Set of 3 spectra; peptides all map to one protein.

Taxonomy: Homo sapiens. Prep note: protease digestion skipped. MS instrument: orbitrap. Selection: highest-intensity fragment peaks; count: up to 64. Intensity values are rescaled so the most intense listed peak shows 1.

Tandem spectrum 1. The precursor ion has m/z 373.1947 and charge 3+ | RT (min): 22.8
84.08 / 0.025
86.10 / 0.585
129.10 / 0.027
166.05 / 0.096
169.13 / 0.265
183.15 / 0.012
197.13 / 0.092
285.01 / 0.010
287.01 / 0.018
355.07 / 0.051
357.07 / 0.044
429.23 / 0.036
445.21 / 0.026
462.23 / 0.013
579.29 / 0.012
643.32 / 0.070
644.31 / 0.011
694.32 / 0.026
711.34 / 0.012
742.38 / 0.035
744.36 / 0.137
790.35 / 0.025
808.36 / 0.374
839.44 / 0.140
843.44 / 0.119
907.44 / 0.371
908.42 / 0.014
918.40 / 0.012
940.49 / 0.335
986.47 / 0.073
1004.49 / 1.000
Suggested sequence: LPVNDREKM[+15.9949] - very strong
Fragment annotation: imm(K-NH3) 84.08 | imm(L/I) 86.10 | y1 166.05 | int. PV-CO 169.13 | a2 183.15 | int. PV 197.13 | y7-H2O^2 445.21 | y4 579.29 | y5 694.32 | int. PVNDRE 711.34 | y6-CH4SO 744.36 | y6-H2O 790.35 | y6 808.36 | y7-CH4SO 843.44 | y7 907.44 | y8-CH4SO 940.49 | y8-H2O 986.47 | y8 1004.49

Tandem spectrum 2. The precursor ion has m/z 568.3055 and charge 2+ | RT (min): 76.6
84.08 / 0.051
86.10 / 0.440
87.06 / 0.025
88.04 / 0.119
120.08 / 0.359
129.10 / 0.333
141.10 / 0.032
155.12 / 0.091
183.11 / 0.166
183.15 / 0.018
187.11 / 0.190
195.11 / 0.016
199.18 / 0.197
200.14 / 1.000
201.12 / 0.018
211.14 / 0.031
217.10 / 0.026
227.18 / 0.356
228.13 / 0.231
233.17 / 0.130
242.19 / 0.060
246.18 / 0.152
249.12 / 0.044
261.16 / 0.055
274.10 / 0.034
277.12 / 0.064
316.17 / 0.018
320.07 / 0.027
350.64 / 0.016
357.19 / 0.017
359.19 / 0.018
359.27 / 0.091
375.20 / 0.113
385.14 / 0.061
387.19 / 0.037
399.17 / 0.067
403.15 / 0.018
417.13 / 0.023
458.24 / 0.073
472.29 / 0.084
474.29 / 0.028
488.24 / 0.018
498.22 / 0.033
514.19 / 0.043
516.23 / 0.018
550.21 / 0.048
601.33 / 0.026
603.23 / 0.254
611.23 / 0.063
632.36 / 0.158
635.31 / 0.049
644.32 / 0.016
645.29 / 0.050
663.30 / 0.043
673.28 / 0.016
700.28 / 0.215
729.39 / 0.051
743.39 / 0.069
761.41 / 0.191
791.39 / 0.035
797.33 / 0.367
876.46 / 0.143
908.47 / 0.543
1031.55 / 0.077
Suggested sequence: NLFEGTDLKV - very strong
Fragment annotation: imm(K-NH3) 84.08 | imm(L/I) 86.10 | a1 87.06 | imm(D) 88.04 | imm(F) 120.08 | a2 200.14 | b2 228.13 | int. LF-CO 233.17 | int. LK 242.19 | y2 246.18 | int. FE-CO 249.12 | int. LF 261.16 | int. GTD 274.10 | int. FE 277.12 | b3-H2O 357.19 | y3 359.27 | b3 375.20 | int. GTDL 387.19 | int. EGTD 403.15 | y4 474.29 | y6 632.36 | b6-NH3 645.29 | y7-H2O 743.39 | y7 761.41 | y8 908.47

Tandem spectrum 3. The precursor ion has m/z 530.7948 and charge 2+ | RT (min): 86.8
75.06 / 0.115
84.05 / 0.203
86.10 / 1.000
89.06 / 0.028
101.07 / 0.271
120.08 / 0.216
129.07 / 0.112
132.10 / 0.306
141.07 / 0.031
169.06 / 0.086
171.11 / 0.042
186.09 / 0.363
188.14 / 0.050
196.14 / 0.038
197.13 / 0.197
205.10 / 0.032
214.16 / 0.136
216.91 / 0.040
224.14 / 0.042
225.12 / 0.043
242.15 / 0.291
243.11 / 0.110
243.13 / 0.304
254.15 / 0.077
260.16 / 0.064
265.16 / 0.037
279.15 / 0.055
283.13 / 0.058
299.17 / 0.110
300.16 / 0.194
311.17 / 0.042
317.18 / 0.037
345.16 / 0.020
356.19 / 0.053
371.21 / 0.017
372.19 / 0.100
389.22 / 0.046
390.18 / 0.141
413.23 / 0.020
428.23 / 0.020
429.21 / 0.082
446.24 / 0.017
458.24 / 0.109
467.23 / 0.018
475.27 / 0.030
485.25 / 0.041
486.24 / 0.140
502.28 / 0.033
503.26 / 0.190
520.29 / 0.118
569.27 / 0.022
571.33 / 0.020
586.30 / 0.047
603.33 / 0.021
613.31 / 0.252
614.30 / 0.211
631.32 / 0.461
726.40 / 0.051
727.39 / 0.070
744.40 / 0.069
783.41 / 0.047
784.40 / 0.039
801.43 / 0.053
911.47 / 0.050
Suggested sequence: QLFGGQLGQI - very strong
Fragment annotation: imm(Q-NH3) 84.05 | imm(L/I) 86.10 | a1 101.07 | imm(F) 120.08 | y1 132.10 | int. LG 171.11 | int. GQ 186.09 | int. FG 205.10 | a2 214.16 | b2-H2O 224.14 | b2-NH3 225.12 | b2 242.15 | int. GGQ 243.11 | y2-NH3 243.13 | y2 260.16 | y3-H2O 299.17 | y3-NH3 300.16 | y3 317.18 | int. GGQL 356.19 | b3-H2O 371.21 | b3-NH3 372.19 | b3 389.22 | int. FGGQ 390.18 | b4-H2O 428.23 | b4-NH3 429.21 | b4 446.24 | a5 475.27 | b5-H2O 485.25 | b5-NH3 486.24 | b5 503.26 | a6 603.33 | b6-H2O 613.31 | b6-NH3 614.30 | b6 631.32 | b7-H2O 726.40 | b7-NH3 727.39 | b7 744.40 | b8-H2O 783.41 | b8-NH3 784.40 | b8 801.43 | b9-H2O 911.47

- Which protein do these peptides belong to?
  Phospholipase A1 member A (PLA1A, Q53H76).

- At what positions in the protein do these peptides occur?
  NLFEGTDLKV (42-51), QLFGGQLGQI (177-186), LPVNDREKM (424-432).

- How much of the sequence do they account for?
  Coverage = 29/456 residues = 6%.